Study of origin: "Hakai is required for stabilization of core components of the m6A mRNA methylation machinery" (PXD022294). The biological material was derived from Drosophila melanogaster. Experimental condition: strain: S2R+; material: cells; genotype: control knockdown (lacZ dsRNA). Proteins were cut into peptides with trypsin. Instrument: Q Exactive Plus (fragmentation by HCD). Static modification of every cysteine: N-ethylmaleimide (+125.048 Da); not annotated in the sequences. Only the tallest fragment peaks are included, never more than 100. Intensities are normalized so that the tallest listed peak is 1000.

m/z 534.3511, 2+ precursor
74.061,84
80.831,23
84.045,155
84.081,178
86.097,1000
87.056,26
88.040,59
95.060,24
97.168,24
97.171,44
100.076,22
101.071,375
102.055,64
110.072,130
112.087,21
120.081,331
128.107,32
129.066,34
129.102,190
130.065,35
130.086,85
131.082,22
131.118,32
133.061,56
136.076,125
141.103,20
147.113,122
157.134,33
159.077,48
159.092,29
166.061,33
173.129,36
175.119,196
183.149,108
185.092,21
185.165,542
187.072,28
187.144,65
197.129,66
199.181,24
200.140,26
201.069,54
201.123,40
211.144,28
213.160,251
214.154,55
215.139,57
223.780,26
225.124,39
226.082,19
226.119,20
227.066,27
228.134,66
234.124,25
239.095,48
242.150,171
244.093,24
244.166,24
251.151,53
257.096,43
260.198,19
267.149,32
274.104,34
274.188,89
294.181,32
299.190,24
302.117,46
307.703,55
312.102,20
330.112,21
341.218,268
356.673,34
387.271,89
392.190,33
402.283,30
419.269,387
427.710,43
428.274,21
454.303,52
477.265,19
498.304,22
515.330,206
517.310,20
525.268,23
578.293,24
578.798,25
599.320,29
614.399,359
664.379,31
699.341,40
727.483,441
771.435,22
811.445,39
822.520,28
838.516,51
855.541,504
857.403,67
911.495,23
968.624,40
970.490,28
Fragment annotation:
- 175.119: y1 +R
- 274.188: y2 +V
- 387.271: y3 +L
- 515.330: y4 +Q
- 614.399: y5 +V
- 307.703: y5++
- 727.483: y6 +I
- 855.541: y7 +Q
- 428.274: y7++
- 968.624: y8 +L
- 213.160: b2 +VL
- 341.218: b3 +Q
- 454.303: b4 +I
- 498.304: y4-NH3
- 299.190: y5-NH3++
- 838.516: y7-NH3
- 185.165: a2
- 200.140: internal VQ-CO
- 214.154: internal LQ-CO
- 228.134: internal VQ
- 242.150: internal LQ
- 84.045: immonium Q-NH3
- 86.097: immonium L/I
- 101.071: immonium Q
- 112.087: immonium R-NH3
Peptide: VLQIVQLVR (0.99)
Mods: none
Calculated monoisotopic mass: 1066.6863 Da
Error: +1.3 ppm
Bonds covered: 8 of 8
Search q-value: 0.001
Measured neutral mass: 1066.688 Da
Order not fixed by the main ion series: none